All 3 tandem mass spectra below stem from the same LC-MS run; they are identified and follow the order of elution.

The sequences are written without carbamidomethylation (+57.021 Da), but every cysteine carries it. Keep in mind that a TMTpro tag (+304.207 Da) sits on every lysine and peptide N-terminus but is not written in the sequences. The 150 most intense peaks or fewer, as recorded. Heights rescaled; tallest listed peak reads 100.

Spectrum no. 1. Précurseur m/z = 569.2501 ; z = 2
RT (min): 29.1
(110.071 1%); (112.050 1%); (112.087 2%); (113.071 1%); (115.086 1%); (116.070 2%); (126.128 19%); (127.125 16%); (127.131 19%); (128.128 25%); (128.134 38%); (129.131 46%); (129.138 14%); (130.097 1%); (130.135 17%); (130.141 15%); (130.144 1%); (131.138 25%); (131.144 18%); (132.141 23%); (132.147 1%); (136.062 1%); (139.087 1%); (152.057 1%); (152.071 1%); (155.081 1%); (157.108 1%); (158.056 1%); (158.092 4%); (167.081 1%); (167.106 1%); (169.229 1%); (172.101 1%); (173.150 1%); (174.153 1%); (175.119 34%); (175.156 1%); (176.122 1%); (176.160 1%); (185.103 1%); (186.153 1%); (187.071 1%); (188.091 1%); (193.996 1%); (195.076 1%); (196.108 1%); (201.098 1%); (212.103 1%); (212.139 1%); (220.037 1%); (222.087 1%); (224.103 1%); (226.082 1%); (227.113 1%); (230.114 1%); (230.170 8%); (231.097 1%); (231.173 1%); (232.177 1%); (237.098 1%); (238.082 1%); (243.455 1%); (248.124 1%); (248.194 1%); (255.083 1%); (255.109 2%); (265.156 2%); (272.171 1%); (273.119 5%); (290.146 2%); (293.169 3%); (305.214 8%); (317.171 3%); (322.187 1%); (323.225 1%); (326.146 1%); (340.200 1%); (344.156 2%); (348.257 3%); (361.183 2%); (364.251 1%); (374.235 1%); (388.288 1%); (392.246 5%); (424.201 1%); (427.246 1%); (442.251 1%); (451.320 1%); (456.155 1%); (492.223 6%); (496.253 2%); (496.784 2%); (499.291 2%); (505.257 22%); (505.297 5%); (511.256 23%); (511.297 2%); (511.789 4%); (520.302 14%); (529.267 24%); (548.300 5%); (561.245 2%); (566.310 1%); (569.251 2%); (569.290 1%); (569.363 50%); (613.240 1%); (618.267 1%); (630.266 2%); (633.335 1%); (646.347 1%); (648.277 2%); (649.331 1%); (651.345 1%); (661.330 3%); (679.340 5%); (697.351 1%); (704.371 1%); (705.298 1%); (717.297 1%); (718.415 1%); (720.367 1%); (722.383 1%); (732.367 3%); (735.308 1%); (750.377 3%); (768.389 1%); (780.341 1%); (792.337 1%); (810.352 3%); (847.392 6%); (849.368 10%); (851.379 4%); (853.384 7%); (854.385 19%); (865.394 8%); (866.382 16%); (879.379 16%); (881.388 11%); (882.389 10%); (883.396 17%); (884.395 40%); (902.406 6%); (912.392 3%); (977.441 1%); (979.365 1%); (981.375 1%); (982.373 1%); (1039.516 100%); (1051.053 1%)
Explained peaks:
- Imm-R-17, 112.087
- tag reporter, 126.128
- tag reporter, 127.125
- tag reporter, 127.131
- tag reporter, 128.128
- tag reporter, 128.134
- tag reporter, 129.131
- tag reporter, 129.138
- tag reporter, 130.135
- tag reporter, 130.141
- tag reporter, 130.144
- tag reporter, 131.138
- tag reporter, 131.144
- tag reporter, 132.141
- tag reporter, 132.147
- y(1)-18, 157.108
- y(1)-17, 158.092
- y(1), 175.119
- y(1) isotope, 176.122
- y(2)-17, 273.119
- y(2), 290.146
- tag ion, 305.214
- y(3)-17, 344.156
- y(3), 361.183
- a(1), 364.251
- b(1), 392.246
- y(4), 492.223
- b(3)-98, 548.300
- y(5)-98, 561.245
- parent(2+), 569.251
- y(6)-98, 648.277
- b(4)-98, 679.340
- b(5)-98, 750.377
Putative peptide: SSS[Phospho]MADR
Match confidence: 85%
Other possibilities: SS[Phospho]SMADR (15%)
The fragments leave the site open.
Chemical formula: C35[13C]7H74N11[15N]2O19PS | Error: -0.1 ppm | Share of listed intensity explained: 42% | Protein: BAG family molecular chaperone regulator 2 (Bag2, Q91YN9) | Protein positions: 18-24 | Neutral mass: 1136.486 Da

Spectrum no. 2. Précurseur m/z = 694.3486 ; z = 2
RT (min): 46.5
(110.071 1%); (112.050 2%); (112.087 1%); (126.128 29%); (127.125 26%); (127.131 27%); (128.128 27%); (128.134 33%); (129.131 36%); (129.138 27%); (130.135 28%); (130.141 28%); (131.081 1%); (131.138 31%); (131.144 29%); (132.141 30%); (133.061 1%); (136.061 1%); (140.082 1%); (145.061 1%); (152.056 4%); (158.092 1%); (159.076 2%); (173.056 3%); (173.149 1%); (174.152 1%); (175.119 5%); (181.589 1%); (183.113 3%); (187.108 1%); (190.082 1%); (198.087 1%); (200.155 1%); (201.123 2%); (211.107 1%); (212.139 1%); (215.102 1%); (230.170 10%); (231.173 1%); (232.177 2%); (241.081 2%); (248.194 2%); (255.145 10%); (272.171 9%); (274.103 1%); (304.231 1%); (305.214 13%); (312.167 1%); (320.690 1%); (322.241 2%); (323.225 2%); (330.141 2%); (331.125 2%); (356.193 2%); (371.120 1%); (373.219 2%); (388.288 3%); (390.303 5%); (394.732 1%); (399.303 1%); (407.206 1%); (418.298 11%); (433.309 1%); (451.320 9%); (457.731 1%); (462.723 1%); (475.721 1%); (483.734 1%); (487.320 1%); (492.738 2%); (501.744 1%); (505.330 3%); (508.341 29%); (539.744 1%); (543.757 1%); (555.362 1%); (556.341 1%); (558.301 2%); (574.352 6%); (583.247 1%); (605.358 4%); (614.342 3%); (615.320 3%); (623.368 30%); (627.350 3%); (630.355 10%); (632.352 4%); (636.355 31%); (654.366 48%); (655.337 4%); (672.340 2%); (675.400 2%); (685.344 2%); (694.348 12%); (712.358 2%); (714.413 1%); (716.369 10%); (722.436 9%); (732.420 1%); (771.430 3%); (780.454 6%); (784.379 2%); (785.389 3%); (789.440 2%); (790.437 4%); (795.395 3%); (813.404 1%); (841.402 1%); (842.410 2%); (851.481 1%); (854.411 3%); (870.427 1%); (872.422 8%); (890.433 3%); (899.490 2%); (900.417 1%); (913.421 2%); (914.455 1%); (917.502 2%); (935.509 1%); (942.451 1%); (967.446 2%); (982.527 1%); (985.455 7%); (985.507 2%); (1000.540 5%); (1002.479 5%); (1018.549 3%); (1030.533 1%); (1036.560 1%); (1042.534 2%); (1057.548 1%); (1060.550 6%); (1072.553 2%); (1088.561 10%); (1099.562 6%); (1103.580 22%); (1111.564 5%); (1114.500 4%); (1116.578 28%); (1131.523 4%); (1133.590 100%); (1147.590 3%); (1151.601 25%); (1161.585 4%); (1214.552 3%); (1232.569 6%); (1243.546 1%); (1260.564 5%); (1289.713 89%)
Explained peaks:
- Imm-R-17, 112.087
- tag reporter, 126.128
- tag reporter, 127.125
- tag reporter, 127.131
- tag reporter, 128.128
- tag reporter, 128.134
- tag reporter, 129.131
- tag reporter, 129.138
- tag reporter, 130.135
- tag reporter, 130.141
- tag reporter, 131.138
- tag reporter, 131.144
- tag reporter, 132.141
- y(1)-17, 158.092
- y(1), 175.119
- y(2)-17, 255.145
- y(2), 272.171
- tag ion, 305.214
- y(3)-17, 356.193
- y(3), 373.219
- a(1), 390.303
- b(1), 418.298
- b(2)-18, 487.320
- b(2), 505.330
- y(5), 558.301
- b(3)-98, 574.352
- y(6), 615.320
- b(4)-98, 675.400
- parent-18(2+), 685.344
- parent(2+), 694.348
- y(7), 716.369
- b(5)-98, 732.420
- y(8)-98, 785.389
- b(6)-98, 789.440
- y(9)-98, 872.422
- b(7)-98, 917.502
- b(8)-98, 1018.549
Putative peptide: LSS[Phospho]TGGQTPR
Match confidence: 90%
Chemical formula: C48[13C]7H96N15[15N]2O22P | Error: -0.2 ppm | Share of listed intensity explained: 42% | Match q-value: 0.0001 | Protein: Protein IWS1 homolog (Iws1, Q8C1D8) | Protein positions: 665-674 | Neutral mass: 1386.683 Da

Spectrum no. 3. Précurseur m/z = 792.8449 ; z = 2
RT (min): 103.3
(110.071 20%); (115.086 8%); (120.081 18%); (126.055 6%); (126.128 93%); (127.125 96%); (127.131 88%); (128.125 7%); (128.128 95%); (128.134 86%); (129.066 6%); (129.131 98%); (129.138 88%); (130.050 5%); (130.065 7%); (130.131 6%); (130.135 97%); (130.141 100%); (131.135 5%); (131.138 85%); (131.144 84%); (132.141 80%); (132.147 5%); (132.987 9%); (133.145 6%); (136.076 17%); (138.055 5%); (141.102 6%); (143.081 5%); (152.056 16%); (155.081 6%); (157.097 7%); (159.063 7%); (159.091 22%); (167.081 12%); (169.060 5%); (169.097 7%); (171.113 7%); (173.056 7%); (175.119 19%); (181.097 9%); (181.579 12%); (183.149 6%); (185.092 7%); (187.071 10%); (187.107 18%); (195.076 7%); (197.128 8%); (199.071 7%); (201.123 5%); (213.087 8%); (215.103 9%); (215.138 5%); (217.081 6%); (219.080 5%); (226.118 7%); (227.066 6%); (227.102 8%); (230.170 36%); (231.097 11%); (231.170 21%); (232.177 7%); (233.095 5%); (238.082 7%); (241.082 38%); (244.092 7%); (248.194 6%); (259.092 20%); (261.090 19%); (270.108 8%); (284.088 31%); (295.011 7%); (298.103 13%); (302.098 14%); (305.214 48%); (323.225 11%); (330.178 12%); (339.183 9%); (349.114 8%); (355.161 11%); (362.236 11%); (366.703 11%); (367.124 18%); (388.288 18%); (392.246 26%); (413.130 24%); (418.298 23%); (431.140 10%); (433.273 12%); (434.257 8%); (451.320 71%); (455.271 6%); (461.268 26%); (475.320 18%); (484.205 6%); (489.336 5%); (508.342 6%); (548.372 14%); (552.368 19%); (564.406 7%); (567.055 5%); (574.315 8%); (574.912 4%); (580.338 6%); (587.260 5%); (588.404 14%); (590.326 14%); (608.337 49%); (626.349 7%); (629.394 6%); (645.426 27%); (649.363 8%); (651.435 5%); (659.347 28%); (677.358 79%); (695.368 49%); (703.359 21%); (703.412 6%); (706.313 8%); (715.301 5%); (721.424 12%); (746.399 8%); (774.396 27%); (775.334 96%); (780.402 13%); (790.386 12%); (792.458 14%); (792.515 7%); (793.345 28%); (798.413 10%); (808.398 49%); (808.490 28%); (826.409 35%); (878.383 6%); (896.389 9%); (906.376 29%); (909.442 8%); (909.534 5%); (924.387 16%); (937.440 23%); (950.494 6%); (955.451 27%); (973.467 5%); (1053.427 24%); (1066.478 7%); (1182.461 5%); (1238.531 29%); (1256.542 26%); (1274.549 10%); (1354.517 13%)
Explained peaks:
- Imm-F, 120.081
- tag reporter, 126.128
- tag reporter, 127.125
- tag reporter, 127.131
- tag reporter, 128.125
- tag reporter, 128.128
- tag reporter, 128.134
- tag reporter, 129.131
- tag reporter, 129.138
- tag reporter, 130.131
- tag reporter, 130.135
- tag reporter, 130.141
- tag reporter, 131.135
- tag reporter, 131.138
- tag reporter, 131.144
- tag reporter, 132.141
- tag reporter, 132.147
- tag reporter, 133.145
- y(2), 231.170
- EGD-18 internal, 284.088
- EGD internal, 302.098
- tag ion, 305.214
- b(1), 392.246
- EEGD internal, 431.140
- b(2)-98, 461.268
- b(3)-98, 608.337
- b(4)-98, 695.368
- b(3), 706.313
- b(4)-18, 775.334
- b(5)-98, 826.409
- a(5), 896.389
- b(5)-18, 906.376
- b(5), 924.387
- b(6)-98, 955.451
- b(6), 1053.427
- b(7), 1182.461
- b(9)-98, 1256.542
- b(9), 1354.517
Putative peptide: SS[Phospho]FSMEEGDVL
Match confidence: 98%
Chemical formula: C58[13C]7H103N12[15N]2O27PS | Error: +0.1 ppm | Share of listed intensity explained: 55% | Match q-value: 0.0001 | Protein: Transcription factor EB (Tfeb, Q9R210) | Protein positions: 465-475 | Neutral mass: 1583.675 Da

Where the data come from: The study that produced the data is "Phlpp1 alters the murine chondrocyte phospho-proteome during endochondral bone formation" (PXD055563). The biological material was derived from Mus musculus. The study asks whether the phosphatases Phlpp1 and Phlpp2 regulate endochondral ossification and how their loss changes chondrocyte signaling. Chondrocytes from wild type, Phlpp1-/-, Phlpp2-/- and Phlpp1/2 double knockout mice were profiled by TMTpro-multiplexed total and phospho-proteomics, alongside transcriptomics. Experimental condition: material: chondrocytes; extract: phosphopeptide enriched (Fe-NTA); fraction: 05. enzyme=trypsin. Data acquired on Orbitrap Fusion Lumos.